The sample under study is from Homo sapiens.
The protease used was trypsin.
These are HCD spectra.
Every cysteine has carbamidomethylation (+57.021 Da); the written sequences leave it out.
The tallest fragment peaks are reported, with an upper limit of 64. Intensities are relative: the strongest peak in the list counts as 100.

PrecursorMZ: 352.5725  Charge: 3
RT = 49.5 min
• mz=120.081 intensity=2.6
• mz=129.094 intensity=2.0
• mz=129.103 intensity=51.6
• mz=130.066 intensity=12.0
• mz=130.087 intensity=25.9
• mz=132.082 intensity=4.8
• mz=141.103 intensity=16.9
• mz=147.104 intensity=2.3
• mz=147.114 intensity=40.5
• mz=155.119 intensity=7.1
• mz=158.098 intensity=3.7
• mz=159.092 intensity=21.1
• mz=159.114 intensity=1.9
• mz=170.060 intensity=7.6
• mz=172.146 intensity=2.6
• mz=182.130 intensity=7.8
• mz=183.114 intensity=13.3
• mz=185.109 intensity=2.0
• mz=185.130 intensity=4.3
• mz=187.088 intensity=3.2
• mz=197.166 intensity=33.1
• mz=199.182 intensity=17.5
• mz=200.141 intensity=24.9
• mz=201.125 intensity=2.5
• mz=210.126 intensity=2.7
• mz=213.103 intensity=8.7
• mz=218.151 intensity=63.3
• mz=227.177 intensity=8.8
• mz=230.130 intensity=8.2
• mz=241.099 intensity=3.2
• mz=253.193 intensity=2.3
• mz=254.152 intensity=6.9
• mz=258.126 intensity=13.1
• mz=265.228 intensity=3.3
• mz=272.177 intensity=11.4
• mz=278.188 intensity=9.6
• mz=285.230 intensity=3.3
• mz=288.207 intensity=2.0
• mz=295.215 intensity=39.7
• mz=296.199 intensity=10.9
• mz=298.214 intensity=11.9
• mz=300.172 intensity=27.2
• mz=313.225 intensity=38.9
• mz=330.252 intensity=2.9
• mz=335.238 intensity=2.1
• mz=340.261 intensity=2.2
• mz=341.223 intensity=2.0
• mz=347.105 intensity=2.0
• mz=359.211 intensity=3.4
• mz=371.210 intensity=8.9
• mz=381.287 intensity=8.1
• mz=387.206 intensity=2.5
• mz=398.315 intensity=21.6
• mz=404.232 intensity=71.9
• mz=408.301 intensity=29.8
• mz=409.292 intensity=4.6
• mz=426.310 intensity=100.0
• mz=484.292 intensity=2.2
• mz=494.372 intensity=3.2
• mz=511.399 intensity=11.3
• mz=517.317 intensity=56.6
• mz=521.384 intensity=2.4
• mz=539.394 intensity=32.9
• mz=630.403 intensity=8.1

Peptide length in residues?
Its length is 9 residues.

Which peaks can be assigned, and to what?
y1 +K (147.114), y2 +A (218.151), y3 +W (404.232), y4 +I (517.317), y5 +I (630.403), b2 +KA (200.141), b3 +L (313.225), b4 +I (426.310), b5 +I (539.394), y1-H2O (129.103), y1-NH3 (130.087), y2-NH3 (201.125), y3-NH3 (387.206), b2-H2O (182.130), b2-NH3 (183.114), b3-H2O (295.215), b3-NH3 (296.199), b4-H2O (408.301), b5-H2O (521.384), a2 (172.146), a3 (285.230), a4 (398.315), a5 (511.399), internal AL (185.130), internal LI-CO (199.182), internal LI (227.177), internal WA-CO (230.130), internal WA (258.126), internal IW-CO (272.177), internal ALI (298.214), internal IW (300.172), internal LII (340.261), internal IWA (371.210), internal IIWA (484.292), imm. W (159.092)

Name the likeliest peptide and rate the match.
* KALIIIWAK	0.99

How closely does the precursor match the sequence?
Referenced to the computed m/z of 352.5707, the error is +5.1 ppm.